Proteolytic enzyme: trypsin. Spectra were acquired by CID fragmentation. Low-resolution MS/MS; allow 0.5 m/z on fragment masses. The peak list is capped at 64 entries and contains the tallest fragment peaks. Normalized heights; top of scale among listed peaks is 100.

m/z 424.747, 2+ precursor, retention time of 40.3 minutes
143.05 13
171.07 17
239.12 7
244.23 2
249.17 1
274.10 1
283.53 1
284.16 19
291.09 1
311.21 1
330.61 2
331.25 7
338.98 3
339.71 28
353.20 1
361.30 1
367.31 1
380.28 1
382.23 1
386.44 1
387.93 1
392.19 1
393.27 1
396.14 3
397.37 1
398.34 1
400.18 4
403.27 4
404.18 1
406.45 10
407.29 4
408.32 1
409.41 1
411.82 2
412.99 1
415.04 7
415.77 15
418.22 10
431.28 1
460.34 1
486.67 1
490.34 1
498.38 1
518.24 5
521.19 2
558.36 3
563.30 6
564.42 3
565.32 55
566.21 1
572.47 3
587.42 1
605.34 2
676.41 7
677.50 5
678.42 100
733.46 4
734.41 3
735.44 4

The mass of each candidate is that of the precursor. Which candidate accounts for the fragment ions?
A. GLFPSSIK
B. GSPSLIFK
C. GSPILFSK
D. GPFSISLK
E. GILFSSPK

GILFSSPK, labeled E.

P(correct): 99%
Annotated peaks:
ion	m/z
a2	143.05
b2	171.07
y2	244.23
b3	284.16
y3	331.25
y6++	339.71
y4-H2O	400.18
a4	403.27
prec-H2O++	415.77
y4	418.22
b5	518.24
y5	565.32
y5 iso1	566.21
y6	678.42